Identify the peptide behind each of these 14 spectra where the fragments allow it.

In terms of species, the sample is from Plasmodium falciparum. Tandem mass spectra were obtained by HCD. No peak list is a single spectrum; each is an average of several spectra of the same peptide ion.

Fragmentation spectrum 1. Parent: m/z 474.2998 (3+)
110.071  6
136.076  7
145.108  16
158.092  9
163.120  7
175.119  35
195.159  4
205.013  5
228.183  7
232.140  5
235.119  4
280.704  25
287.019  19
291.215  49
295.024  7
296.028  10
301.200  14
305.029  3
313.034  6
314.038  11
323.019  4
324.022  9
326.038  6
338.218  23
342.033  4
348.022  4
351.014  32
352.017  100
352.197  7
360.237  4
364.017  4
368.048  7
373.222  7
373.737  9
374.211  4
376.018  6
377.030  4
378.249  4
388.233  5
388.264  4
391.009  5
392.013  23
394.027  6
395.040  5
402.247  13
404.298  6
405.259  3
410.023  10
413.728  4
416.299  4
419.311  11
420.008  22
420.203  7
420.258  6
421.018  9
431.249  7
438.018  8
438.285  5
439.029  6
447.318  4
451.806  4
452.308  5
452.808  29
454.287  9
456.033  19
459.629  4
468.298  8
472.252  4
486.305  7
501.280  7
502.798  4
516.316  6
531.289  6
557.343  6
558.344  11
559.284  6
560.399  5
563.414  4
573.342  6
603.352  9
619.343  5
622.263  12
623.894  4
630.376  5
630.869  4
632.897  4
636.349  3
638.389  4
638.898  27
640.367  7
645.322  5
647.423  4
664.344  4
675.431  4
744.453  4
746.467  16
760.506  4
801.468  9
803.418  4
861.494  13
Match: [iTRAQ4plex]-K[iTRAQ4plex]LTDDLK[iTRAQ4plex]R, near certain
Residues whose order the peaks leave open: L2-D4
Assigned peaks:
y1: 175.119
y3 2+: 280.704
y4 2+: 338.218
cleaved tag: 145.108
b4: 746.467
b5: 861.494
y1-NH3: 158.092
b4 2+: 373.737
precursor-H2O 3+: 468.298
b5 2+: 431.249
y3: 560.399
b7 2+: 623.894
y2: 447.318
y7 2+: 502.798
y4: 675.431

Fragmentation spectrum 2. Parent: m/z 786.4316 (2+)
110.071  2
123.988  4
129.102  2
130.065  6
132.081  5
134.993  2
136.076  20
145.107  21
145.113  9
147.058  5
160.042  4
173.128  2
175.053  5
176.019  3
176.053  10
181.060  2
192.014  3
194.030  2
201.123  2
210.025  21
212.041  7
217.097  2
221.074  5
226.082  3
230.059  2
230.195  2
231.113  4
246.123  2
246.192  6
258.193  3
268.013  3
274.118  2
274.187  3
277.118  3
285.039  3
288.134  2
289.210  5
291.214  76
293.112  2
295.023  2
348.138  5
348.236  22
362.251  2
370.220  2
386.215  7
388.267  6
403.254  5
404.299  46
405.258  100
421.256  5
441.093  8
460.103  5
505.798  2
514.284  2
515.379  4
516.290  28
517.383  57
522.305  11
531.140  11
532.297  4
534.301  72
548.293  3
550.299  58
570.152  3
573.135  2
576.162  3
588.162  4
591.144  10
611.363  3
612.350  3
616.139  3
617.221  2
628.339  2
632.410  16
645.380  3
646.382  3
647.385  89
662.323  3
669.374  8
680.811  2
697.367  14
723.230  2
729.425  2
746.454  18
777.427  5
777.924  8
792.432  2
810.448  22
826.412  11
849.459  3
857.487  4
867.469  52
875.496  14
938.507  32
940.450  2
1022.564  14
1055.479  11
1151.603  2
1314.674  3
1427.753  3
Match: [iTRAQ4plex]-LYEFENDLLK[iTRAQ4plex], near certain
Residues whose order the peaks leave open: none
Assigned peaks:
y1: 291.214
b3: 550.299
y3: 517.383
y2: 404.299
cleaved tag: 145.107
imm. Y: 136.076
y5: 746.454
y4: 632.410
y6: 875.496
y7: 1022.564
b4: 697.367
a3: 522.305
b5: 826.412
b7: 1055.479
precursor-NH3 2+: 777.924
a4: 669.374
precursor-H2O 2+: 777.427
b2: 421.256
y6-H2O: 857.487
b1: 258.193
y9: 1314.674
y1-NH3: 274.187
y5-NH3: 729.425
a1: 230.195
y8: 1151.603
b6: 940.450

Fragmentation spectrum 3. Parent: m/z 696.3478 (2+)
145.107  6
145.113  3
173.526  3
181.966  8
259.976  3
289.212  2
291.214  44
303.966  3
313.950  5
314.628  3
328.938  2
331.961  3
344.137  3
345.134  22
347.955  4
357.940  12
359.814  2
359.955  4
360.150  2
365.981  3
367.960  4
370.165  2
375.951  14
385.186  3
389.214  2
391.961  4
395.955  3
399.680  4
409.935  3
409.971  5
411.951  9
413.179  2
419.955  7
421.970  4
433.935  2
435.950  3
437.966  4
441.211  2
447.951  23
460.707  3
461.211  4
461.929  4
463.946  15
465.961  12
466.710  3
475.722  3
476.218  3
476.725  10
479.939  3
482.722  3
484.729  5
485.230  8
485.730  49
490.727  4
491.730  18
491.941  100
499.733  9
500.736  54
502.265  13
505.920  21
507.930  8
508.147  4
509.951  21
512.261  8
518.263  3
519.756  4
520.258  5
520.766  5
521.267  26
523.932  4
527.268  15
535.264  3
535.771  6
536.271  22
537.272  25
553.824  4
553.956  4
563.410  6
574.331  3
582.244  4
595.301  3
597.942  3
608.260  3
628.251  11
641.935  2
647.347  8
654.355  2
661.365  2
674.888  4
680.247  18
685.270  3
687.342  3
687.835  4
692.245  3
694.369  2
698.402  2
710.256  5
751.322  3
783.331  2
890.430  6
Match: [iTRAQ4plex]-LEDNEGTINSR, toss-up
Assigned peaks:
b3: 502.265
y6: 647.347
y8: 890.430
cleaved tag: 145.107
precursor-NH3 2+: 687.835
precursor-H2O 2+: 687.342

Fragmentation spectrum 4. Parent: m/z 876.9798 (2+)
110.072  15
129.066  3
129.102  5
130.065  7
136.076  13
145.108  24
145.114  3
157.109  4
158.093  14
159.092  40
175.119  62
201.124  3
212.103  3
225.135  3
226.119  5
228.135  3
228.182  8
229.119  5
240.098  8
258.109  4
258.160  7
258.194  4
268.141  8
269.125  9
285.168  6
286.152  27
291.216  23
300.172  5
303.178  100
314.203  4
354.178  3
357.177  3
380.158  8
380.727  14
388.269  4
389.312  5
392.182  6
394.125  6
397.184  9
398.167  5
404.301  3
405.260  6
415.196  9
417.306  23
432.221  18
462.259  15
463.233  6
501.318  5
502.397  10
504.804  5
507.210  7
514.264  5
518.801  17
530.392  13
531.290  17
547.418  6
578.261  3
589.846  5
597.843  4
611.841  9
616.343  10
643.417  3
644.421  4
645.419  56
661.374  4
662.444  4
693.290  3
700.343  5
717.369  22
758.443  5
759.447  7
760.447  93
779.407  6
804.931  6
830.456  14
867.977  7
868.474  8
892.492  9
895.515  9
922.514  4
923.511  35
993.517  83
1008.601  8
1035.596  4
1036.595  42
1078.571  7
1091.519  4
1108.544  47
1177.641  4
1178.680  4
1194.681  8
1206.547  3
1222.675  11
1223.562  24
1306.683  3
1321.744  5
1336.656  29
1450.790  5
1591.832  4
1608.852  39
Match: [iTRAQ4plex]-K[iTRAQ4plex]IDDYLWVEQR, near certain
Residues whose order the peaks leave open: none
Assigned peaks:
y2: 303.178
b4: 760.447
y7: 993.517
y1: 175.119
b3: 645.419
y8: 1108.544
b6: 1036.595
imm. W: 159.092
b5: 923.511
y10: 1336.656
y2-NH3: 286.152
y9: 1223.562
cleaved tag: 145.108
b1: 417.306
y5: 717.369
y3: 432.221
b6 2+: 518.801
y4: 531.290
b5 2+: 462.259
y1-NH3: 158.093
y6: 830.456
b2: 530.392
imm. Y: 136.076
b7: 1222.675
a2: 502.397
y3-NH3: 415.196
b7 2+: 611.841
a5: 895.515
precursor-NH3 2+: 868.474
a6: 1008.601
int EQ-H2O: 240.098
a7: 1194.681
precursor-H2O 2+: 867.977
int IDDY: 507.210
int DDY: 394.125
int YLW: 463.233
int DYL: 392.182
y2-H2O: 285.168
y4-NH3: 514.264
y5-NH3: 700.343
b8: 1321.744
a1: 389.312
b9: 1450.790
int ID: 229.119
int LW: 300.172
int EQ: 258.109
y1-H2O: 157.109
b8 2+: 661.374
y8-NH3: 1091.519
int DYLW: 578.261
int ID-CO: 201.124
y9-NH3: 1206.547
int VEQ: 357.177

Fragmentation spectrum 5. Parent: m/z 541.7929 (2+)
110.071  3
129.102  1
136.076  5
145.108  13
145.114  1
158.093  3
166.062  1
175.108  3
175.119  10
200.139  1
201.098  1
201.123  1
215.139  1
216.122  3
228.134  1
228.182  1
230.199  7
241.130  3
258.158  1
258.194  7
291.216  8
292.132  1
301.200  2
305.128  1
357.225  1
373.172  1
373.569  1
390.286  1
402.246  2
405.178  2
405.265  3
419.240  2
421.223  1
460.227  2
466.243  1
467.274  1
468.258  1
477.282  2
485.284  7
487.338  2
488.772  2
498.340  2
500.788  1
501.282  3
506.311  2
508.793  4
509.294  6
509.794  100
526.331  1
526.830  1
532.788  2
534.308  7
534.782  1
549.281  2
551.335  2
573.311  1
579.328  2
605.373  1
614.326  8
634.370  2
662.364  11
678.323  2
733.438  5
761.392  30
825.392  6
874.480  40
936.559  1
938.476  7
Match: [iTRAQ4plex]-LFEQVM[Oxidation]R, near certain
Residues whose order the peaks leave open: V5-M6
Assigned peaks:
precursor-CH4SO 2+: 509.794
y6-CH4SO: 761.392
cleaved tag: 145.108
b4: 662.364
y1: 175.119
y5-CH4SO: 614.326
b1: 258.194
b3: 534.308
a1: 230.199
y4-CH4SO: 485.284
y6: 825.392
y1-NH3: 158.093
b2: 405.265
y5: 678.323
precursor-H2O 2+: 532.788
a4: 634.370
y4: 549.281
a3: 506.311
y2-CH4SO: 258.158
y3-CH4SO: 357.225
y2-NH3: 305.128
y3: 421.223

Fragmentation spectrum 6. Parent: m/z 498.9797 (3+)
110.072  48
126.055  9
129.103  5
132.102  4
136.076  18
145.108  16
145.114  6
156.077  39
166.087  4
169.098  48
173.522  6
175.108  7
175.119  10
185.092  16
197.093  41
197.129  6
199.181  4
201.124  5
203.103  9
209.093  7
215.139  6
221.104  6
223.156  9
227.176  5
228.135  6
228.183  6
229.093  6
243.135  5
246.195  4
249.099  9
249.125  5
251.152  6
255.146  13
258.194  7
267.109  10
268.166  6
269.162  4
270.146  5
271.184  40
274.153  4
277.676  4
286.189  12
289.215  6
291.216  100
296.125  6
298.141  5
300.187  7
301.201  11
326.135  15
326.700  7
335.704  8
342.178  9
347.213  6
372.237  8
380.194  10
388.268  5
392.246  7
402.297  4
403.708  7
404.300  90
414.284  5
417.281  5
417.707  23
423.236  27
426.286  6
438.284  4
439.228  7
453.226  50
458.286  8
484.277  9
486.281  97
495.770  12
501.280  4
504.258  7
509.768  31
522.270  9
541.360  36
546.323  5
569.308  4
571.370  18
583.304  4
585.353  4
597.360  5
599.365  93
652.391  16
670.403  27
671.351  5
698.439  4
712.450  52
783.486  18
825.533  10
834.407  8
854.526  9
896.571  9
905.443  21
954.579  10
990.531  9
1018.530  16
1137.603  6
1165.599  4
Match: [iTRAQ4plex]-LNNILIEHIK[iTRAQ4plex], near certain
Residues whose order the peaks leave open: none
Assigned peaks:
y1: 291.216
b3: 486.281
b4: 599.365
y2: 404.300
b5: 712.450
imm. H: 110.072
y3 2+: 271.184
y3: 541.360
y4: 670.403
a4: 571.370
y5: 783.486
cleaved tag: 145.108
y4-H2O: 652.391
int EH: 267.109
b7: 954.579
int IEH: 380.194
b6: 825.533
int NNI: 342.178
int HI-CO: 223.156
y6: 896.571
int EH-H2O: 249.099
b2: 372.237
a3: 458.286
y4 2+: 335.704
y4-H2O 2+: 326.700
y5 2+: 392.246
b1: 258.194
int IE-CO: 215.139
int NI: 228.135
int HI: 251.152
int NN: 229.093
int IE: 243.135
int IL: 227.176
b8 2+: 546.323
int IL-CO: 199.181

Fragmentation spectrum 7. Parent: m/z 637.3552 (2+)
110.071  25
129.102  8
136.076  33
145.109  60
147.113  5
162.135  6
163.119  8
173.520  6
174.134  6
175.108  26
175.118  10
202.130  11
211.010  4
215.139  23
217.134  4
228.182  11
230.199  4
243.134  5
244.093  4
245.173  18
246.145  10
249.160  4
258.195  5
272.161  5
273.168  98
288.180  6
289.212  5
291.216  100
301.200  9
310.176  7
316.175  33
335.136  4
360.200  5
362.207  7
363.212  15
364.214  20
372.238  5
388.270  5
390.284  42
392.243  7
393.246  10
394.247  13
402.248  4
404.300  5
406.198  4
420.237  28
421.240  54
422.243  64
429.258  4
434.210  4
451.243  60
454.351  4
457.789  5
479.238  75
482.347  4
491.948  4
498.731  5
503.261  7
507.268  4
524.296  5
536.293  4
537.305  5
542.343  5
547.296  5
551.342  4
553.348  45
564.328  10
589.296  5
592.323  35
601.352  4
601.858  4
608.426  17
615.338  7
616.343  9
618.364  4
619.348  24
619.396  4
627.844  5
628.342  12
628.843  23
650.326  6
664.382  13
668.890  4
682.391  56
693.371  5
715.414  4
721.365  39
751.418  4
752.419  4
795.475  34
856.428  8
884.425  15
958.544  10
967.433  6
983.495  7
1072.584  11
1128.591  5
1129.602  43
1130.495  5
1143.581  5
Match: [iTRAQ4plex]-GNYIEYVK[iTRAQ4plex], near certain
Residues whose order the peaks leave open: none
Assigned peaks:
y1: 291.216
b3: 479.238
cleaved tag: 145.109
a3: 451.243
y4: 682.391
y3: 553.348
y2: 390.284
b5: 721.365
b4: 592.323
y5: 795.475
imm. Y: 136.076
b2: 316.175
precursor-NH3 2+: 628.843
int IE-CO: 215.139
b6: 884.425
y4-H2O: 664.382
y7: 1072.584
b1: 202.130
a4: 564.328
y6: 958.544
a6: 856.428
b7: 983.495
a2: 288.180
a1: 174.134
a5: 693.371
int IE: 243.134
int YIE: 406.198

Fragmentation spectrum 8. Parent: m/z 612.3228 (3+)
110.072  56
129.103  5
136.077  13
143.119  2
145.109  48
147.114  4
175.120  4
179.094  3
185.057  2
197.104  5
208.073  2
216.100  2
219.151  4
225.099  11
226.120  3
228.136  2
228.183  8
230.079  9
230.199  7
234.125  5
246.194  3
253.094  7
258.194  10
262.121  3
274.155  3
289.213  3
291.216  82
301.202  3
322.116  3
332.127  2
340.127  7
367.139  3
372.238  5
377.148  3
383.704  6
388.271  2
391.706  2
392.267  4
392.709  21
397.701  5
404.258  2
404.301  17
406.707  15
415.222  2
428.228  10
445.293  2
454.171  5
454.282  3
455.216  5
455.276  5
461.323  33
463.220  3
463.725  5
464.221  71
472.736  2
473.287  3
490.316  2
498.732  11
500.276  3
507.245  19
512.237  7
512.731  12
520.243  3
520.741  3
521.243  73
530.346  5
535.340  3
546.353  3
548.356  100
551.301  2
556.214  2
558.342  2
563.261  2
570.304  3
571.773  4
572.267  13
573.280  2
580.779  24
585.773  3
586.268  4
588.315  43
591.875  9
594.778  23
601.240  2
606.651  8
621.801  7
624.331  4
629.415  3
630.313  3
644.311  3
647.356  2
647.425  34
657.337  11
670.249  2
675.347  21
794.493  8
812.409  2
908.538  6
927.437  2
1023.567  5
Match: [iTRAQ4plex]-LNTDSHDNFVSGLK[iTRAQ4plex], near certain
Residues whose order the peaks leave open: none
Assigned peaks:
y4: 548.356
y1: 291.216
b8 2+: 521.243
b7 2+: 464.221
imm. H: 110.072
cleaved tag: 145.109
b4: 588.315
y5: 647.425
y3: 461.323
b9 2+: 594.778
b5: 675.347
y2: 404.301
b6 2+: 406.707
b8-NH3 2+: 512.731
int SH: 225.099
b5-H2O: 657.337
b1: 258.194
int DN: 230.079
y6: 794.493
precursor-NH3 3+: 606.651
a1: 230.199
int DSH: 340.127
int HD: 253.094
b8-H2O 2+: 512.237
y7: 908.538
b7-H2O 2+: 455.216
b3-H2O: 455.276
int NF-CO: 234.125
b6-H2O 2+: 397.701
int SHDN: 454.171
b2: 372.238
int SH-CO: 197.104
y4-H2O: 530.346
y8: 1023.567
y10 2+: 624.331
b9-NH3 2+: 586.268
b10 2+: 644.311
b3: 473.287
int DNF: 377.148
int NF: 262.121
int HDN: 367.139
b4-H2O: 570.304
y5-H2O: 629.415
b9-H2O 2+: 585.773
int DSH-H2O: 322.116
a5: 647.356
b7: 927.437
int NT: 216.100
a3: 445.293
b6: 812.409

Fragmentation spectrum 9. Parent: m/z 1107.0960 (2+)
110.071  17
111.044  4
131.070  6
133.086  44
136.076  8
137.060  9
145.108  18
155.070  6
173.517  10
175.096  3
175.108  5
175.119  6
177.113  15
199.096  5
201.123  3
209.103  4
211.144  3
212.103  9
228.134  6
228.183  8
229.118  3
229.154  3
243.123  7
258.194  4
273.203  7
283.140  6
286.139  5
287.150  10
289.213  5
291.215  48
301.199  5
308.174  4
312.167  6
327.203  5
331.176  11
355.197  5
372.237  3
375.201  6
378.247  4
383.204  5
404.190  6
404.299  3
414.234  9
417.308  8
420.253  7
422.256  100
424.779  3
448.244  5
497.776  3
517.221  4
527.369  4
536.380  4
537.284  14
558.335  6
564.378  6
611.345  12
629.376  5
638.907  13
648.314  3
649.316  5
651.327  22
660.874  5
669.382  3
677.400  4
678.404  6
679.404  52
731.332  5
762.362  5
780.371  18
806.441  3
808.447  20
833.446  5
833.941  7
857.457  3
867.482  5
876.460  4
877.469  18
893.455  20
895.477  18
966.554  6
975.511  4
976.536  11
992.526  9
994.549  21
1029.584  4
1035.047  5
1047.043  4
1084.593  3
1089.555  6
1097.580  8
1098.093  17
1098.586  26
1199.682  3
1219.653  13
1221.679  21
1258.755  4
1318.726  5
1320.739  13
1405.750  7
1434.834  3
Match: [iTRAQ4plex]-K[iTRAQ4plex]FDESVINVLENDMK[iTRAQ4plex], near certain
Source protein: Glutathione reductase (GR, O15770); Residues whose order the peaks leave open: I7-N8
Assigned peaks:
y2: 422.256
b3: 679.404
y1: 291.215
precursor-NH3 2+: 1098.586
y4: 651.327
b6: 994.549
b8: 1221.679
b4: 808.447
y6: 893.455
cleaved tag: 145.108
b5: 895.477
y5: 780.371
b5-H2O: 877.469
precursor-H2O 2+: 1098.093
y3: 537.284
b9: 1320.739
y9: 1219.653
b8 2+: 611.345
b6-H2O: 976.536
y7: 992.526
int SVIN: 414.234
b1: 417.308
y1-H2O: 273.203
y11: 1405.750
a6: 966.554
int IN: 228.134
b2: 564.378
b9 2+: 660.874
y10: 1318.726
a5: 867.482
int VIN: 327.203
y5-H2O: 762.362
a2: 536.380

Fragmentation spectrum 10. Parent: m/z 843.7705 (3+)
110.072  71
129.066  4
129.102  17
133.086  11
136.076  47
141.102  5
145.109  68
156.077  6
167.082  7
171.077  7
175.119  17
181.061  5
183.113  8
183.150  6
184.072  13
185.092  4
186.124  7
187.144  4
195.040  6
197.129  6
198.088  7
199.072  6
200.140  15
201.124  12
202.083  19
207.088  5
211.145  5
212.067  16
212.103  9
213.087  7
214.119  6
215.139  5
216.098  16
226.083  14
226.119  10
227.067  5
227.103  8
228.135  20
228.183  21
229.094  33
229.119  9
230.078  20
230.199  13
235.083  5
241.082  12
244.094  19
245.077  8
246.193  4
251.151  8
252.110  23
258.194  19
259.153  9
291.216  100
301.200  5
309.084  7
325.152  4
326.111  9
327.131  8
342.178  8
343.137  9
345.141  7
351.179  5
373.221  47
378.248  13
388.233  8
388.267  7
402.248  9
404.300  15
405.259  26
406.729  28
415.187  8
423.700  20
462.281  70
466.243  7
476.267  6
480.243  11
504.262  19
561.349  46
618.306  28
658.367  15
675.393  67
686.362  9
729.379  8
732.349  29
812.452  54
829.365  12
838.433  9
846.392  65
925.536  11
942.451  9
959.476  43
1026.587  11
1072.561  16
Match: [iTRAQ4plex]-IDMNNNILSTNETIHNVGNK[iTRAQ4plex], near certain
Residues whose order the peaks leave open: S9-E12
Assigned peaks:
y1: 291.216
imm. H: 110.072
y3: 462.281
cleaved tag: 145.109
y5: 675.393
b6: 846.392
y6: 812.452
b2: 373.221
y4: 561.349
b7: 959.476
int NN: 229.094
b5: 732.349
y6 2+: 406.729
b4: 618.306
y2: 405.259
int HN: 252.110
int NI: 228.135
b3: 504.262
b1: 258.194
int NE: 244.094
b8: 1072.561
int TN: 216.098
int NI-CO: 200.140
y5-NH3: 658.367
int NE-H2O: 226.083
a1: 230.199
int LS: 201.124
b6-NH3: 829.365
y7: 925.536
y8: 1026.587
int NNN: 343.137
b7-NH3: 942.451
y2-NH3: 388.233
y12 2+: 729.379
int NNI: 342.178
int LS-H2O: 183.113
int TNE-H2O: 327.131
int IH: 251.151
int TNE: 345.141
int NV-CO: 186.124
int TN-H2O: 198.088
int TIHN: 466.243
int NV: 214.119
int TI-H2O: 197.129
a3: 476.267
int HNV: 351.179
int TI: 215.139
int TI-CO: 187.144

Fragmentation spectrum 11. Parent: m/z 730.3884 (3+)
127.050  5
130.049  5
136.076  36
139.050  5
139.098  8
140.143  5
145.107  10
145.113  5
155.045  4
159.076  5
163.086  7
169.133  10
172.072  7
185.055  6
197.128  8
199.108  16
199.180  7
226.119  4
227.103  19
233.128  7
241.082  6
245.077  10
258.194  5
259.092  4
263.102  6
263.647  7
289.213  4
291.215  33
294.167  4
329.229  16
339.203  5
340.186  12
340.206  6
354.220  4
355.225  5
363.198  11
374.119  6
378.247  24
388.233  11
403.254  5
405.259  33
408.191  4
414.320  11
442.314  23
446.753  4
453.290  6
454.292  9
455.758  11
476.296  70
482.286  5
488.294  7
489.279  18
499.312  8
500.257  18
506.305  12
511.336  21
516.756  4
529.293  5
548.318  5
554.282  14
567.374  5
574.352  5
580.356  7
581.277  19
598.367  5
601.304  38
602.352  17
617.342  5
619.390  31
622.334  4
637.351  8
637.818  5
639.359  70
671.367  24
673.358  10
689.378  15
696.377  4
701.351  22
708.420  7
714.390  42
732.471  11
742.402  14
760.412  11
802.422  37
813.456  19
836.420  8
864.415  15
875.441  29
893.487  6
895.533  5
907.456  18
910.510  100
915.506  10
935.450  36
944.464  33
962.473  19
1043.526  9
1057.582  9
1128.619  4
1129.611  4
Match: [iTRAQ4plex]-LALC[Carbamidomethyl]SADSVAFPVLTHSTR, near certain
Residues whose order the peaks leave open: C4-S5, S17-R19
Assigned peaks:
y8: 910.510
y6: 714.390
y5: 601.304
b8-H2O: 944.464
b7: 875.441
b5-H2O: 671.367
b3: 442.314
b8: 962.473
y7: 813.456
y4: 500.257
b2: 329.229
b5: 689.378
b6-H2O: 742.402
a3: 414.320
b6: 760.412
y3: 363.198
y8 2+: 455.758
cleaved tag: 145.107
y9: 1057.582
b9-H2O: 1043.526
y8-NH3: 893.487
b1: 258.194
y9 2+: 529.293
int PVLTH: 548.318
y10 M+1: 1129.611
y6-H2O: 696.377
y10: 1128.619
y8-H2O 2+: 446.753

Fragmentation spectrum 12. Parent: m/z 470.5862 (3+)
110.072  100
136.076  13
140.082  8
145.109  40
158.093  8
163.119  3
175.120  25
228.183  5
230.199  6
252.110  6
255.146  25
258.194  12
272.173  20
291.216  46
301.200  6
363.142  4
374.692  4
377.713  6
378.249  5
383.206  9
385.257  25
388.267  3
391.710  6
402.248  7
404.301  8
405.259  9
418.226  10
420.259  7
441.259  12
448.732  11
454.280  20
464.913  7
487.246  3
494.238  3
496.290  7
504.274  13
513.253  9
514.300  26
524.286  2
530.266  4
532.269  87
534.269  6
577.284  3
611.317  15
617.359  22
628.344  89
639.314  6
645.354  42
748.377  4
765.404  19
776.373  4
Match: [iTRAQ4plex]-IC[Carbamidomethyl]NIHNELPR, near certain
Residues whose order the peaks leave open: none
Assigned peaks:
imm. H: 110.072
y5: 628.344
b3: 532.269
b4: 645.354
cleaved tag: 145.109
y4: 514.300
y1: 175.120
y3: 385.257
y2-NH3: 255.146
a4: 617.359
y2: 272.173
y6: 765.404
y5-NH3: 611.317
a3: 504.274
b1: 258.194
b6 2+: 448.732
b2: 418.226
y6 2+: 383.206
b7 2+: 513.253
y1-NH3: 158.093
precursor-NH3 3+: 464.913
y4-H2O: 496.290
int HN: 252.110
b5 2+: 391.710
a1: 230.199
y6-NH3: 748.377
y6-NH3 2+: 374.692
int IHNE: 494.238

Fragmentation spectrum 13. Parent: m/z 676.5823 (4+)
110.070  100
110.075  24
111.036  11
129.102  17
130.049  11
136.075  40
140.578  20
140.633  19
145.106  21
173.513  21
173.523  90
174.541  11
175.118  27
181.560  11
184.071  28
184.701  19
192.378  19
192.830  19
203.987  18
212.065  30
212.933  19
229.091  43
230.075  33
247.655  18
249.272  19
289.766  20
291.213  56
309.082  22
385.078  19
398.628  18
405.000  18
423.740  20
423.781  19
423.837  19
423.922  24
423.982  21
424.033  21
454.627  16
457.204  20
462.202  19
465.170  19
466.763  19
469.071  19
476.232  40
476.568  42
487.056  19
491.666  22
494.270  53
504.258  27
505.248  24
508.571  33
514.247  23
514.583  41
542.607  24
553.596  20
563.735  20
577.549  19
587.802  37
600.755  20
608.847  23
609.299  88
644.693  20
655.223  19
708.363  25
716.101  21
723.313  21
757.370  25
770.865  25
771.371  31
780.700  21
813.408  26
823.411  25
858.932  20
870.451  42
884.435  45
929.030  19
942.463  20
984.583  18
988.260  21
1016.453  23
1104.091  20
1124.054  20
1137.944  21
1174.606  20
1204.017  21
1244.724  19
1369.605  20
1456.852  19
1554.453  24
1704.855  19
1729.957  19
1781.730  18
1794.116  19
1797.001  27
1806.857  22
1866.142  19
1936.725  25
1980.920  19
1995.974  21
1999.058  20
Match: [iTRAQ4plex]-K[iTRAQ4plex]NSNNNVDHDNINNNVDVYGR, very likely
Residues whose order the peaks leave open: K1-N5, N6-D8, H9-D10, I12-N13, V18-G20
Assigned peaks:
imm. H: 110.070
y5: 609.299
y4: 494.270
b13 2+: 884.435
b10 3+ M+1: 476.568
b11 3+ M+1: 514.583
imm. Y: 136.075
b10 3+: 476.232
b8 2+: 587.802
b11 2+ M+1: 771.371
y1: 175.118
y6: 708.363
b11 2+: 770.865
b11 3+: 514.247
b15: 1995.974
cleaved tag: 145.106
b5 2+: 423.740
int DNIN: 457.204
b8: 1174.606

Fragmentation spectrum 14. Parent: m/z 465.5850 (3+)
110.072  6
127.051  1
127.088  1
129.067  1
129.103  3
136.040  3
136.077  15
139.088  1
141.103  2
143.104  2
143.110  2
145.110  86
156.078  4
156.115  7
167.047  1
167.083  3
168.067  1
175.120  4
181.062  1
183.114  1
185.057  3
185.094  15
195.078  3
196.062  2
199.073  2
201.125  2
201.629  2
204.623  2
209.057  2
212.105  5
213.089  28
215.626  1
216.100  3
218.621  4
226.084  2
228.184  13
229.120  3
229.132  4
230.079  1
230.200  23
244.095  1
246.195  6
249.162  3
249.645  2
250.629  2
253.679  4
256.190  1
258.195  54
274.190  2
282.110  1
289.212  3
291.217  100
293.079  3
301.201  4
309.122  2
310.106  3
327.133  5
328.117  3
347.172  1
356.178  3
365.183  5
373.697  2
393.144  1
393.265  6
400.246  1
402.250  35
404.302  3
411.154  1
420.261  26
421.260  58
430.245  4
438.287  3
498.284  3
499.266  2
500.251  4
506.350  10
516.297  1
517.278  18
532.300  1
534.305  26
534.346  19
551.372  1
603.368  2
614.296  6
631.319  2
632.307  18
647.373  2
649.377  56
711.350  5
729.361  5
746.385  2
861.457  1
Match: [iTRAQ4plex]-LYIDPDNEK[iTRAQ4plex], near certain
Residues whose order the peaks leave open: P5-D6
Assigned peaks:
y1: 291.217
cleaved tag: 145.110
b2: 421.260
b4: 649.377
b1: 258.195
y2-H2O: 402.250
int DP: 213.089
y2: 420.261
y3: 534.305
a1: 230.200
b3: 534.346
y4-NH3: 632.307
y3-NH3: 517.278
int DP-CO: 185.094
imm. Y: 136.077
a3: 506.350
a2: 393.265
y5-NH3: 729.361
y5-NH3 2+: 365.183
int PDN: 327.133
int DPD: 328.117
int ID: 229.120
int NE-CO: 216.100
int NE-H2O: 226.084
y2-H2O 2+: 201.629
y5 2+: 373.697
y4-H2O: 631.319
y5: 746.385
y1-NH3: 274.190
int ID-CO: 201.125
int NE: 244.095
int DN: 230.079
y3-H2O: 516.297
b6: 861.457